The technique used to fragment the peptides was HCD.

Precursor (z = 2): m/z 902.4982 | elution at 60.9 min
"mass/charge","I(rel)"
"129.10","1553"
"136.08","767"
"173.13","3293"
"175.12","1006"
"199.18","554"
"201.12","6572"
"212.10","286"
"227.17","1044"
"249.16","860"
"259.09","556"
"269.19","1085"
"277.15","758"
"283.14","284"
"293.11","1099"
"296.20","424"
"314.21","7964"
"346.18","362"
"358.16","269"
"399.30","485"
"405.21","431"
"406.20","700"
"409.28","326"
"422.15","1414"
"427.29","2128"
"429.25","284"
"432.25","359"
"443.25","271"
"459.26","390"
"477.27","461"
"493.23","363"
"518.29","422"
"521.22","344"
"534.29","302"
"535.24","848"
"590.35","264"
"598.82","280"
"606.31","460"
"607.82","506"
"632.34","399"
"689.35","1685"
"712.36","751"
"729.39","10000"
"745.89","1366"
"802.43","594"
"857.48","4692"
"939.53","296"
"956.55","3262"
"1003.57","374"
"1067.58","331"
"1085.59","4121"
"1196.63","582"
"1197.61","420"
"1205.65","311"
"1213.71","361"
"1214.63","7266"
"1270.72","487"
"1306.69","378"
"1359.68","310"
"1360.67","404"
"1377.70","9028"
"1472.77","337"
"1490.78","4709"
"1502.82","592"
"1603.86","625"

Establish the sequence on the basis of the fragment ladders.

The neutral mass is 1802.982 Da for the 2+ precursor at m/z 902.4982.

y fragments, read from the C-terminus, starting with one water and one proton (19.018):
y1 175.12: +156.10 = R
y3 405.21: +230.09 = a gap, perhaps E + T, or M + V
y4 518.29: +113.08 = L/I
y5 632.34: +114.05 = N
y6 729.39: +97.05 = P
y7 857.48: +128.09 = K
y8 956.55: +99.07 = V
y9 1085.59: +129.04 = E
y10 1214.63: +129.04 = E
y11 1377.70: +163.07 = Y
y12 1490.78: +113.08 = L/I
y13 1603.86: +113.08 = L/I
Mass difference, last y ion to MH+: 200.13 = a gap, perhaps L/I + S, or T + V

Reading the b ions from the N-terminus, with a proton (1.007) as the start:
b2 201.12: +200.11 = a gap, perhaps L/I + S, or T + V
b3 314.21: +113.09 = L/I
b4 427.29: +113.08 = L/I
b5 590.35: +163.06 = Y

That gives {200.11}LLYEEVKPNL{230.09}R; these steps do not settle the rest. Each L may be isoleucine.

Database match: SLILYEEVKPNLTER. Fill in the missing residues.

- SL: calculated 200.116, observed 200.11
- TE: calculated 230.090, observed 230.09
Calculated mass 1802.978 Da; observed 1802.982 Da.

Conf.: very strong
Fragment assignments: 729.39 is y6+, 1377.70 is y11+, 314.21 is b3+, 1214.63 is y10+, 201.12 is b2+, 1490.78 is y12+, 857.48 is y7+, 1085.59 is y9+, 173.13 is a2+, 956.55 is y8+, 427.29 is b4+, 689.35 is y11++, 422.15 is internal YEE, 745.89 is y12++, 293.11 is internal YE, 227.17 is internal LI, 175.12 is y1+, 249.16 is internal LY-CO, 535.24 is internal LYEE, 136.08 is Y immonium, 277.15 is internal LY, 712.36 is y6-NH3+, 406.20 is internal LYE, 1603.86 is y13+, 802.43 is y13++, 1196.63 is y10-H2O+, 259.09 is internal EE, 199.18 is internal LI-CO, 607.82 is y10++, 399.30 is a4+, 405.21 is y3+, 296.20 is b3-H2O+, 518.29 is y4+, 1197.61 is y10-NH3+, 1360.67 is y11-NH3+, 632.34 is y5+, 521.22 is internal YEEV, 1472.77 is y12-H2O+, 1067.58 is y9-H2O+, 409.28 is b4-H2O+, 1359.68 is y11-H2O+, 534.29 is y9-H2O++, 939.53 is y8-NH3+, 212.10 is internal PN, 429.25 is y7++, 598.82 is y10-H2O++, 358.16 is internal EEV, 590.35 is b5+